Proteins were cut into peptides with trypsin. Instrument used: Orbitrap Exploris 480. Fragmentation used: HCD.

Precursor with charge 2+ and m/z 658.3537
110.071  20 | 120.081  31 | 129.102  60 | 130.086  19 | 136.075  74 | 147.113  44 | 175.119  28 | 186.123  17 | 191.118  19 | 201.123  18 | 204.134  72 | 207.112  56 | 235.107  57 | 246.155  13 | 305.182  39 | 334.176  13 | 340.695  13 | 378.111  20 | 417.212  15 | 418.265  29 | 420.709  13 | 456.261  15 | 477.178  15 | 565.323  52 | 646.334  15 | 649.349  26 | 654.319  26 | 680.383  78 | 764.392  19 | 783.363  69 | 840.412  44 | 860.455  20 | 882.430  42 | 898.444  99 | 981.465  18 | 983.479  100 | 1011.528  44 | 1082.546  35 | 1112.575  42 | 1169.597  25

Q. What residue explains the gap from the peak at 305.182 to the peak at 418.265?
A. A residue mass of 113.084, that of leucine or isoleucine (L/I), matches the observed gap of 113.083.

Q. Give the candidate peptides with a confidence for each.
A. {"GELRPMVDLTGK": "99%"}

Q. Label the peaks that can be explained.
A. y1-H2O at 129.102; y1-NH3 at 130.086; y1 at 147.113; y2-H2O at 186.123; y2 at 204.134; y3 at 305.182; y4 at 418.265; y10²⁺ at 565.323; precursor-H2O²⁺ at 649.349; y8 at 860.455; b8 at 898.444; b9 at 1011.528; b10 at 1112.575; b11 at 1169.597
Likely co-fragmented peptide: SFVTVEYQSTR, charge 2, m/z 658.83; its peaks: y1 at 175.119; b2 at 235.107; b3 at 334.176; y5 at 654.319; y6 at 783.363; y7 at 882.430; y8 at 983.479; y9 at 1082.546